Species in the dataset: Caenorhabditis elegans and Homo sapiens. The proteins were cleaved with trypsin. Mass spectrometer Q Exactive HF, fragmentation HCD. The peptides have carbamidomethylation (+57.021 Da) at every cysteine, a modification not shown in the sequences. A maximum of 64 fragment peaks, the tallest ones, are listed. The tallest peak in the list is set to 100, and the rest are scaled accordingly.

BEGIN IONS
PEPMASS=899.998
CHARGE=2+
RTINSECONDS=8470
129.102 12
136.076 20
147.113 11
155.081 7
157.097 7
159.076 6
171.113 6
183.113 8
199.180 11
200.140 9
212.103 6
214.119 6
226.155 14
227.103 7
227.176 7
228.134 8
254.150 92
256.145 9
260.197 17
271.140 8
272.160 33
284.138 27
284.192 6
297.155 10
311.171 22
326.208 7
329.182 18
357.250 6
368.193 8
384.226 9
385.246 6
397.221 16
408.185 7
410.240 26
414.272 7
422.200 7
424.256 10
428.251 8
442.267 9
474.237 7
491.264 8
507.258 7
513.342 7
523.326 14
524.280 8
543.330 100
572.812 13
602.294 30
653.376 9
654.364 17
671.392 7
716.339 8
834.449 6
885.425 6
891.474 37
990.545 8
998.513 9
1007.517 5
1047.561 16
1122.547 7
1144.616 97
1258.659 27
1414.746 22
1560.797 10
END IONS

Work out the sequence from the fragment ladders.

Taking the precursor at m/z 899.998 with its charge of 2+, we get a neutral mass of 1797.981 Da.

y series (read from the C-terminus; start 19.018, water plus a proton):
y1 147.113: +128.095 = K
y2 260.197: +113.084 = L/I
y4 543.330: +283.133 = a gap that could be P + W
y5 671.392: +128.062 = Q
y6 834.449: +163.057 = Y
y7 891.474: +57.025 = G
y8 990.545: +99.071 = V
y9 1047.561: +57.016 = G
y10 1144.616: +97.055 = P
y11 1258.659: +114.043 = N
y 1414.746: +156.087 = a gap that could be R, or G + V
Intact peptide (MH+) less the final y ion: 384.24 = residues not identified by this step

The b ladder begins at 1.007 (a proton) and is read from the N-terminus:
b2 159.076: +158.069 = a gap that could be A + S, or G + T
b3 272.160: +113.084 = L/I
b4 385.246: +113.086 = L/I
b5 442.267: +57.021 = G

Joining the ladders at b 442.267 and y 1258.659: 99.07 = V

Reading, N- to C-terminus: <158.069>LLGVNPGVGYQ<283.133>LK (unresolved stretches are given as masses). Mass does not tell L from I, so L stands for either.

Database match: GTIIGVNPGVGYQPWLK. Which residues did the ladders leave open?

The gap of 158.069 is GT, calculated 158.069.
The gap of 283.133 is PW, calculated 283.132.
The peptide's calculated mass is 1797.978 Da.

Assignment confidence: secure
What each peak is: 129.102 is y1-18, 136.076 is imm(Y), 147.113 is y1, 155.081 is int. PG, 157.097 is int. GV, 159.076 is b2, 171.113 is int. IG, 199.180 is int. II-28, 212.103 is int. NP, 214.119 is int. VN, 227.176 is int. II, 254.150 is b3-18, 256.145 is int. PW-28, 260.197 is y2, 271.140 is int. GVN, 272.160 is b3, 284.138 is int. PW, 311.171 is int. VNP, 357.250 is a4, 368.193 is int. GVNP, 384.226 is int. IGVN, 385.246 is b4, 397.221 is int. PWL, 414.272 is a5, 424.256 is b5-18, 442.267 is b5, 474.237 is int. PGVGY, 523.326 is b6-18, 524.280 is y9^2, 543.330 is y4, 572.812 is y10^2, 602.294 is int. PGVGYQ, 654.364 is y5-17, 671.392 is y5, 834.449 is y6, 891.474 is y7, 990.545 is y8, 1047.561 is y9, 1144.616 is y10, 1258.659 is y11, 1414.746 is y13